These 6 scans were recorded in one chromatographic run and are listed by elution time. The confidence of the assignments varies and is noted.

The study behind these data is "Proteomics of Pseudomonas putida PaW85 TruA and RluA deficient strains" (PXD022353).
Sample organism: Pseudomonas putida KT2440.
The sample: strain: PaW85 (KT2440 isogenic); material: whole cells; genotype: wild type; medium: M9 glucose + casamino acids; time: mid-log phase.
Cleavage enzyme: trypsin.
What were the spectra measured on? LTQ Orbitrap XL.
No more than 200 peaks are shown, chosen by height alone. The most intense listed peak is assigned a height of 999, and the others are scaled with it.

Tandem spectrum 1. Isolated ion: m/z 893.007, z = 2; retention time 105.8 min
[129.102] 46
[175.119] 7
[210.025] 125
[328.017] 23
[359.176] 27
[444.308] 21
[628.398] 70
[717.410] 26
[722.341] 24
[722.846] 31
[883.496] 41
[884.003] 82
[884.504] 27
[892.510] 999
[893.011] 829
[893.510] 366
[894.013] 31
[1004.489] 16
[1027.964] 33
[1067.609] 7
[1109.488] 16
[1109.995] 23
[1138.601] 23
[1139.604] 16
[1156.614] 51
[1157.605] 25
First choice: TLSVKVPAGVDTGDRIR with an M+1 precursor
Probability correct: 85%
Other candidates: something else (prob. 15%)
Ions assigned: y1 175.119 | y3 444.308 | b6 628.398 | y6 717.410 | precursor-18^2 883.496 | precursor-17^2 884.003 | precursor-17^2 M+1 884.504 | precursor^2 892.510 | precursor^2 M+1 893.011 | precursor^2 M+2 893.510 | precursor^2 M+3 894.013 | b11 1067.609 | y11-18 1138.601 | y11-18 M+1 1139.604 | y11 1156.614

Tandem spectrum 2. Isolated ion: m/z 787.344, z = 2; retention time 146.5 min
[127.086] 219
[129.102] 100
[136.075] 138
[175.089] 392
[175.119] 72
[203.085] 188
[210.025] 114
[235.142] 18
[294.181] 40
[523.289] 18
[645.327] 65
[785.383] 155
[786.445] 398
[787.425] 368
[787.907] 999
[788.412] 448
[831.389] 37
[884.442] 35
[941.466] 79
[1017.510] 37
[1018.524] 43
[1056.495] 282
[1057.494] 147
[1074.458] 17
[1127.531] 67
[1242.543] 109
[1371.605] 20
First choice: AMEDAN[Deamidated]GVDFTQFK
Probability correct: 99%
Other candidates: -
Ions assigned: y1-18 129.102 | a2 175.089 | b2 203.085 | y2 294.181 | y4 523.289 | y6 785.383 | y7 884.442 | y8 941.466 | y9 1056.495 | y9 M+1 1057.494 | y10 1127.531 | y11 1242.543 | y12 1371.605

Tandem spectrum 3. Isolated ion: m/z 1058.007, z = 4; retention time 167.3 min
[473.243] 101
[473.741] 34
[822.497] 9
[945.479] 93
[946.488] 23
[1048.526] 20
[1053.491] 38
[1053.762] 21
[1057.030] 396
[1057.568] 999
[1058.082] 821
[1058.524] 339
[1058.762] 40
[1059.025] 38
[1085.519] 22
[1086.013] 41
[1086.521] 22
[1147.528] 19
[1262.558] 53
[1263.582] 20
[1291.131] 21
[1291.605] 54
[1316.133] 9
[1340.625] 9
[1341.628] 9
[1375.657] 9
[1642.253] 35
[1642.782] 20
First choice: HATDLGC[Carbamidomethyl]GPGNSTEVLLQRYPDAQVTALDSDPDMIDKAR with an M+2 precursor
Probability correct: 30%
Other candidates: HATDLGC[Carbamidomethyl]GPGN[Deamidated]STEVLLQRYPDAQVTALDSDPDMIDKAR with an M+1 precursor (prob. 15%); HATDLGC[Carbamidomethyl]GPGNSTEVLLQRYPDAQ[Deamidated]VTALDSDPDMIDKAR with an M+1 precursor (prob. 10%); something else (prob. 45%)
Ions assigned (best match): y8^2 473.243 | y8^2 M+1 473.741 | y8 945.479 | y8 M+1 946.488 | b20^2 1085.519 | b20^2 M+1 1086.013 | b20^2 M+2 1086.521 | y10 1147.528 | y11 1262.558 | b24^2 1291.131 | b25^2 1340.625 | y12 1375.657

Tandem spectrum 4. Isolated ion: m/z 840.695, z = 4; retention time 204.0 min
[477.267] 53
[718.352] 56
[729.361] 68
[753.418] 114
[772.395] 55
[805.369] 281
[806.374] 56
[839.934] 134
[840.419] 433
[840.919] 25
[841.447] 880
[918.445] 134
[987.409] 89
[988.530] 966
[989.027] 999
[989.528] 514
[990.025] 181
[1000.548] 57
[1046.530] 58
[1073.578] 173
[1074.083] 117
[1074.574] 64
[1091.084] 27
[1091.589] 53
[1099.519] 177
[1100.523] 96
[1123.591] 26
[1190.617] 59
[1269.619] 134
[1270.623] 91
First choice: VGEGC[Carbamidomethyl]LIGANAGIGIPLGDRNTVEAGLYITAGTK with an M+2 precursor
Probability correct: 60%
Other candidates: something else (prob. 40%)
Ions assigned: y5 477.267 | b7 729.361 | y7 753.418 | y19^2 988.530 | y19^2 M+1 989.027 | y19^2 M+2 989.528 | y19^2 M+3 990.025 | y21^2 1073.578 | y21^2 M+1 1074.083 | b12 1099.519 | b12 M+1 1100.523 | y11 1123.591 | b14 1269.619 | b14 M+1 1270.623

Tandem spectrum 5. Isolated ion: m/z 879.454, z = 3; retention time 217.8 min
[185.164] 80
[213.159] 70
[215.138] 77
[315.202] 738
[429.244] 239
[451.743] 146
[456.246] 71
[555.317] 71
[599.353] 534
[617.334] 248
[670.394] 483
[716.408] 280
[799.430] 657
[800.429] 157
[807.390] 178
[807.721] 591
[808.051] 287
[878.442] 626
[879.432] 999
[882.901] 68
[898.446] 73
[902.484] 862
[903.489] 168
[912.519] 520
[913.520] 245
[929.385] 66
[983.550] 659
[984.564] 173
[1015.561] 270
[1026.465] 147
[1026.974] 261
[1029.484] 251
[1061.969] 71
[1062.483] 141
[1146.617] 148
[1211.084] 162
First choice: VLDQVDLDM[Oxidation]INTNYALEAGLNPAK with an M+3 precursor
Probability correct: 85%
Other candidates: something else (prob. 15%)
Ions assigned: a2 185.164 | b2 213.159 | y3 315.202 | y4 429.244 | b4 456.246 | b5 555.317 | y6 599.353 | y7 670.394 | y8 799.430 | y8 M+1 800.429 | y22^3 807.721 | y22^3 M+1 808.051 | precursor^3 878.442 | b8 898.446 | y9 912.519 | y9 M+1 913.520 | y10 983.550 | y11 1146.617 | y22^2 1211.084

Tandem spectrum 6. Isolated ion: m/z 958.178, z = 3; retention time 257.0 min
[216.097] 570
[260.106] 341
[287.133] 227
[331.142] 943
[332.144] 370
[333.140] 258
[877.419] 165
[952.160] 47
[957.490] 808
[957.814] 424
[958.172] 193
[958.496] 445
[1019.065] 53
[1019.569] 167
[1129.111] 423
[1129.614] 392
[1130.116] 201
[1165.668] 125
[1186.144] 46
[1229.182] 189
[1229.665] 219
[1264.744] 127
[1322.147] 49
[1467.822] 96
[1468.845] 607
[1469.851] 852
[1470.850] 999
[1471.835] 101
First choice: SQAQSLGYTVVDASTVVATHLNQILQK with an M+1 precursor
Probability correct: 90%
Other candidates: -
Ions assigned: b2 216.097 | b3 287.133 | precursor-17^3 952.160 | y19^2 1019.065 | y19^2 M+1 1019.569 | y21^2 1129.111 | y21^2 M+1 1129.614 | y21^2 M+2 1130.116 | y10 1165.668 | y23^2 1229.182 | y11 1264.744